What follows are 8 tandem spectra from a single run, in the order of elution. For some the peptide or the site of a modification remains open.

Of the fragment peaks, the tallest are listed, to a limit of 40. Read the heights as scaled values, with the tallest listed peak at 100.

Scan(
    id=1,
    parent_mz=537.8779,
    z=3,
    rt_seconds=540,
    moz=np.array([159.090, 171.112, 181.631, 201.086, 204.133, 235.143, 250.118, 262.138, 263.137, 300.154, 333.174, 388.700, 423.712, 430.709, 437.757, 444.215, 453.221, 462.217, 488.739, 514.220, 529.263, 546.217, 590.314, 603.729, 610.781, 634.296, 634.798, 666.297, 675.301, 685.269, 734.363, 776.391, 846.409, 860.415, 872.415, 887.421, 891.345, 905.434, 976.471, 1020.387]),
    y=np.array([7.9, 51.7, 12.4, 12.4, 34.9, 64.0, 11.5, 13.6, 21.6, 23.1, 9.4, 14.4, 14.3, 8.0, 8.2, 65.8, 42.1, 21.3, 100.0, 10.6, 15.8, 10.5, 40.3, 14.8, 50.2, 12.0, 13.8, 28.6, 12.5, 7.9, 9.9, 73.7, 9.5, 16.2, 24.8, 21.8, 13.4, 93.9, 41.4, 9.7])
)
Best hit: GANYDAEEM[Oxidation]THDDK [probable, 90%]
Mass error: -2.2 ppm
Matched intensity: 7%
Bond coverage: 6 of 13
Protein's organism: Saccharomyces cerevisiae
Annotation: {"y2 +DK": 262.138, "y4 +HD": 514.220, "y7 +EM[Oxidation]T": 891.345, "y8 +E": 1020.387, "y9^2 +A": 546.217, "y10^2 +D": 603.729}

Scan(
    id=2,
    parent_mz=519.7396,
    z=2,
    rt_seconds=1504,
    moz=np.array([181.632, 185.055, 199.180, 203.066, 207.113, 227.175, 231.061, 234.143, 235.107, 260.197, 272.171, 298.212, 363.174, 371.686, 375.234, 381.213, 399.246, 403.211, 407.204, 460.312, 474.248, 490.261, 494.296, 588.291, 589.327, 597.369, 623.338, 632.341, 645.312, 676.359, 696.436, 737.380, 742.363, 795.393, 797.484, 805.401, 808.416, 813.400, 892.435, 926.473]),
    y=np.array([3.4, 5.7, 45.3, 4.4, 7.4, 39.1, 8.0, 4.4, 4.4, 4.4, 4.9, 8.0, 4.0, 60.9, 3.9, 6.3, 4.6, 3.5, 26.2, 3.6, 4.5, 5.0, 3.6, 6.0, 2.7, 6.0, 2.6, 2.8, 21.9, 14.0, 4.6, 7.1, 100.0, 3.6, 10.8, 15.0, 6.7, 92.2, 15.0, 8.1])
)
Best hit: DDANEIFSK [probable, 90%]
Mass error: -1.8 ppm
Matched intensity: 7%
Bond coverage: 6 of 8
Protein's organism: Saccharomyces cerevisiae
Annotation: {"y2 +SK": 234.143, "y3 +F": 381.213, "y4 +I": 494.296, "y5 +E": 623.338, "y6 +N": 737.380, "y7 +A": 808.416, "b2 +DD": 231.061, "a2": 203.066}

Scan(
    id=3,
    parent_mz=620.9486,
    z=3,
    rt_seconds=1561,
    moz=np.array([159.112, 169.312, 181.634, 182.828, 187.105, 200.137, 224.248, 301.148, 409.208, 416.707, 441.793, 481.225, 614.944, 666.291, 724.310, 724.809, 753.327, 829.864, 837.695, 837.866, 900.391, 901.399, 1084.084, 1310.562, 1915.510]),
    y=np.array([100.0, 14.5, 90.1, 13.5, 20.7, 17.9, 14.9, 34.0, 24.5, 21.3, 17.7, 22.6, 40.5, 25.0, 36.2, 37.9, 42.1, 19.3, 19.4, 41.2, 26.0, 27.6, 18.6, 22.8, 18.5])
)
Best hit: SVNLHGDHTFSMEQMK [probable, 90%]
Mass error: -2.9 ppm
Matched intensity: 62%
Bond coverage: 7 of 15
Protein's organism: Saccharomyces cerevisiae
Termini: one end was not made by the enzyme
Annotation: {"y5": 666.291, "y6 +S": 753.327, "y7 +F": 900.391, "y11": 1310.562, "y12^2 +H": 724.310, "y14^2 +NL": 837.866, "b2 +SV": 187.105, "b3 +N": 301.148, "b9^2": 481.225, "a2": 159.112, "parent-18^3": 614.944, "y12^2 M+1": 724.809, "y7 M+1": 901.399}

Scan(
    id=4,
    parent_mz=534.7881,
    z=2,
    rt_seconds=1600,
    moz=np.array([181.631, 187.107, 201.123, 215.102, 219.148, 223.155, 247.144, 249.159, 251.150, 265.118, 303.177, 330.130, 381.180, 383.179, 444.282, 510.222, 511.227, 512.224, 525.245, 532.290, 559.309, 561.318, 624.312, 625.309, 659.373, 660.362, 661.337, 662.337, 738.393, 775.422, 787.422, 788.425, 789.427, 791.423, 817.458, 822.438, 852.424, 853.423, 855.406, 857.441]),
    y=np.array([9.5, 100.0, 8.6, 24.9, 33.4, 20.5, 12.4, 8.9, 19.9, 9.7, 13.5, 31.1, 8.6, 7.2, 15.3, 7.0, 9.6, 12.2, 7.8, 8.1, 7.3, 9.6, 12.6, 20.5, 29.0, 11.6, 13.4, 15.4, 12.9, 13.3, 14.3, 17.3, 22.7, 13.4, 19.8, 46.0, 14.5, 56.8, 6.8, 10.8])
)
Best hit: VFYGGTPISK [favoured, 75%]
Annotation: {"y4": 444.282, "y7 +GGT": 659.373, "y8 +Y": 822.438, "b2 +VF": 247.144, "a2": 219.148}

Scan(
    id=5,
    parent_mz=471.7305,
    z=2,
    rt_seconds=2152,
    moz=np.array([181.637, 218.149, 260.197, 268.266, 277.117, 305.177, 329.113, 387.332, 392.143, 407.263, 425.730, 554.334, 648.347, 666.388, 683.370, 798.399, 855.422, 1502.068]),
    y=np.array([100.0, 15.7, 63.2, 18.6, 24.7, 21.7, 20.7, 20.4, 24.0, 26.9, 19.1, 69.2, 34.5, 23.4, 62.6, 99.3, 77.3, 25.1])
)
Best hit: SGDEFFLK [secure, 99%]
Mass error: -3.2 ppm
Matched intensity: 60%
Bond coverage: 6 of 7
Protein's organism: Saccharomyces cerevisiae
Termini: one end was not made by the enzyme
Annotation: {"y2 +LK": 260.197, "y3 +F": 407.263, "y4 +F": 554.334, "y5 +E": 683.370, "y6 +D": 798.399, "y7 +G": 855.422, "EF internal": 277.117, "DEF internal": 392.143}

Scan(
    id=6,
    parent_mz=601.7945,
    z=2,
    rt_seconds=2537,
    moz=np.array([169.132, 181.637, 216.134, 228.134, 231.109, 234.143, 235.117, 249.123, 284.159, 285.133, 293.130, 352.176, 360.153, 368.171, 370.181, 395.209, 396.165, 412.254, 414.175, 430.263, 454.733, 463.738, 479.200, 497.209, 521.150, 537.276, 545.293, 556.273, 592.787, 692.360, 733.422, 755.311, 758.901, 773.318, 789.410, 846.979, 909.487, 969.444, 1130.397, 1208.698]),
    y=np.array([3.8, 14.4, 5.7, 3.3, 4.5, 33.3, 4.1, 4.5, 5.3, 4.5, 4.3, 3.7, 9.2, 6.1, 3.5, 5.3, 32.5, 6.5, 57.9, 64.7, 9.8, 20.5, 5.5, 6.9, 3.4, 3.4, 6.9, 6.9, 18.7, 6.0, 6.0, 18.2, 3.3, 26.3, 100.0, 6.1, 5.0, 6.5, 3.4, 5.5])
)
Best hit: EFHPFDPVSK [secure, 99%]
Mass error: -1.9 ppm
Matched intensity: 85%
Bond coverage: 7 of 9
Termini: one end was not made by the enzyme
Annotation: {"y2 +SK": 234.143, "y4 +PV": 430.263, "y5 +D": 545.293, "y6 +F": 692.360, "y7 +P": 789.410, "y7^2": 395.209, "y8^2 +H": 463.738, "y9^2 +F": 537.276, "b3 +EFH": 414.175, "b6 +PFD": 773.318, "b8 +PV": 969.444, "y2-18": 216.134, "y4-18": 412.254, "y8-18^2": 454.733, "b3-18": 396.165, "b6-18": 755.311, "a2": 249.123, "parent-18^2": 592.787, "HP internal": 235.117, "PVS internal": 284.159, "FH internal": 285.133, "PFD internal": 360.153, "HPFD internal": 497.209, "PFDPV internal": 556.273}

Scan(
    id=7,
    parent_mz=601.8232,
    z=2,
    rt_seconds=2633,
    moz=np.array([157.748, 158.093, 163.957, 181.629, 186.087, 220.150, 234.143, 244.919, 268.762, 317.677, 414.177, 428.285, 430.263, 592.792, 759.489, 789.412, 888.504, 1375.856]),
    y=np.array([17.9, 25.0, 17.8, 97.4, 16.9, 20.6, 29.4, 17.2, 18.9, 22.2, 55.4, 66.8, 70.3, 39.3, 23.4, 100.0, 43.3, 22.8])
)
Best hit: NAEEAFLPALK [probable, 90%]
Mass error: -2.0 ppm
Matched intensity: 25%
Bond coverage: 4 of 10
Protein's organism: Saccharomyces cerevisiae
Termini: one end was not made by the enzyme
Annotation: {"y4": 428.285, "y7 +AFL": 759.489, "y8 +E": 888.504, "b2 +NA": 186.087, "a2": 158.093}

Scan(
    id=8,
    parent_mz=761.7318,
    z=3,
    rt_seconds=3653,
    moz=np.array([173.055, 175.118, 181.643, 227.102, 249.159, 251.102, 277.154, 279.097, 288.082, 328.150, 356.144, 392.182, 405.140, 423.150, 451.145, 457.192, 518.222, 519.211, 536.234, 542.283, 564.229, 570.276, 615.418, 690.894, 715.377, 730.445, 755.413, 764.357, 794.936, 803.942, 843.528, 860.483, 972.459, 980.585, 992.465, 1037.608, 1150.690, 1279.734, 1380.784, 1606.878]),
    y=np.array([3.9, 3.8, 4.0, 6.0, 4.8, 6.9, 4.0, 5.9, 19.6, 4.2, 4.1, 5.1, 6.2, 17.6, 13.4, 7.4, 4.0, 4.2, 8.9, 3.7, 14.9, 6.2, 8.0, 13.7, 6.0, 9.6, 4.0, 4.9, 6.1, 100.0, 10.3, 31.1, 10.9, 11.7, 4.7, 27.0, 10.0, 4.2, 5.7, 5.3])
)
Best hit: GDDYIIPETELGHIDITLLR [secure, 99%]
Mass error: -2.6 ppm
Matched intensity: 88%
Bond coverage: 15 of 19
Protein's organism: Saccharomyces cerevisiae
Termini: one end was not made by the enzyme
Annotation: {"y1 +R": 175.118, "y5": 615.418, "y6 +D": 730.445, "y7 +I": 843.528, "y8 +H": 980.585, "y9 +G": 1037.608, "y10 +L": 1150.690, "y11 +E": 1279.734, "y12 +T": 1380.784, "y12^2": 690.894, "y13^2 +E": 755.413, "y14 +P": 1606.878, "y14^2": 803.942, "y15^2 +I": 860.483, "b2 +GD": 173.055, "b3 +D": 288.082, "b4 +Y": 451.145, "b5 +I": 564.229, "y14-18^2": 794.936, "a4": 423.150, "a5": 536.234, "PE internal": 227.102, "YI-28 internal": 249.159, "DY-28 internal": 251.102, "YI internal": 277.154, "DY internal": 279.097, "PET internal": 328.150, "DYI internal": 392.182, "PETE internal": 457.192, "PETEL internal": 570.276}

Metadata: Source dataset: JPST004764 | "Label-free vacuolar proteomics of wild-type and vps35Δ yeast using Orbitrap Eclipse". Derived from Saccharomyces cerevisiae. Sample conditions: strain: BY4741; material: isolated vacuoles; genotype: vps35 deletion; time: stationary phase. Cleaved with trypsin. MS instrument: Orbitrap Eclipse | fragmentation: HCD.